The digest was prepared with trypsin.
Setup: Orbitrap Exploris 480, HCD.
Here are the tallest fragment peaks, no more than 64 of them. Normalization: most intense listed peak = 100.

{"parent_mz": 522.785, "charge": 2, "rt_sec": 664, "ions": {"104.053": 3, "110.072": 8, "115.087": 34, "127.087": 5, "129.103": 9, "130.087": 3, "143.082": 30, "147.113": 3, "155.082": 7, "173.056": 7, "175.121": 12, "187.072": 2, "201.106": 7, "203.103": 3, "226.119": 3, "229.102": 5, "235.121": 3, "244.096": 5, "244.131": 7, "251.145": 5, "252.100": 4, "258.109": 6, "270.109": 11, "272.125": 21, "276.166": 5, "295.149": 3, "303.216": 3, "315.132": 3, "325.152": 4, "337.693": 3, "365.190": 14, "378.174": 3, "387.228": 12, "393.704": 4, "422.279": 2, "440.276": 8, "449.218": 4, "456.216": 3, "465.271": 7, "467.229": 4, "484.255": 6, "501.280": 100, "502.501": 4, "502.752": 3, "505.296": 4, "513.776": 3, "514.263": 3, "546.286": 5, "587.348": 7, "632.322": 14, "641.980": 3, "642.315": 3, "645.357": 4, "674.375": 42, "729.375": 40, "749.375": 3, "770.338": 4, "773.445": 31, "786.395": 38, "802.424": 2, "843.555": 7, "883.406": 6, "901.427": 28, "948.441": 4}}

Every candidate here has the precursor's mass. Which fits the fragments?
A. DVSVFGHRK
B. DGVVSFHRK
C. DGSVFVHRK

Candidate B, DGVVSFHRK.

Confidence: confident
Peak identities:
110.072  Imm-H
129.103  y1-H2O
130.087  y1-NH3
147.113  y1
173.056  b2
244.131  a3
272.125  b3
303.216  y2
337.693  y5^2
387.228  y6^2
440.276  y3
465.271  y8^2
513.776  p-H2O^2
587.348  y4
674.375  y5
773.445  y6